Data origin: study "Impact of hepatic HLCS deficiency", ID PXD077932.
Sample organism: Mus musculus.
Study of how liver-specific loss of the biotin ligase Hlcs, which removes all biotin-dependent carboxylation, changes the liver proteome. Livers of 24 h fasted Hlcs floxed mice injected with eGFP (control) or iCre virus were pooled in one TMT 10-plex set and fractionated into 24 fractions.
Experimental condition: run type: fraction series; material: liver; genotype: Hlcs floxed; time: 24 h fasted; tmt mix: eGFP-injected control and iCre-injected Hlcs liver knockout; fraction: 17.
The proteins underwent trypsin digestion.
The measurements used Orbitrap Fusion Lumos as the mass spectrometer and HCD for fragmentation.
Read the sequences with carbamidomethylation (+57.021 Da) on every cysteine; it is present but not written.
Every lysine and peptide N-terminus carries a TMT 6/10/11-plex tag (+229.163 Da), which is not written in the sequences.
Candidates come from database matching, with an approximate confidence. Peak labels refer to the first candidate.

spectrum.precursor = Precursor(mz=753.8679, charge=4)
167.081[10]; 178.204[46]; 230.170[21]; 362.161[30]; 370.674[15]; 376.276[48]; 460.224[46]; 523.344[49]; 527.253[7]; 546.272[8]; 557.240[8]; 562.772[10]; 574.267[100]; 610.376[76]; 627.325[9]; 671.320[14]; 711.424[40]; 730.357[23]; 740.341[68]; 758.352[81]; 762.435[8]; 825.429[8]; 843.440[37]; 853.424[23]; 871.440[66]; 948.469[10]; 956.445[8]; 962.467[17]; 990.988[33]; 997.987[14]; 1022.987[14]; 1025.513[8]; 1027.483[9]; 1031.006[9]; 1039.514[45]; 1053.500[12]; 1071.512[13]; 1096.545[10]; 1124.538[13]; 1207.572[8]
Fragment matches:
376.276  y1
523.344  y2
610.376  y3
711.424  y4
1022.987  y15++
460.224  b2
574.267  b3
671.320  b4
758.352  b5
871.440  b6
962.467  b15++
997.987  b16++
1071.512  b17++
990.988  y15-CH4SO++
557.240  b3-NH3
740.341  b5-H2O
853.424  b6-H2O
546.272  a3
730.357  a5
843.440  a6
627.325  int(PPFER)
230.170  whole tag
Matches: {"DDNPSLPPFERPEAEAM(ox)CTSFK": "99%"}
Formula: C125[13C]8H204N30[15N]2O43S2; Theoretical neutral mass: 3011.4411 Da; Precursor mass error: +0.5 ppm; Explained intensity: 75%; Backbone bonds with an ion: 13 of 21; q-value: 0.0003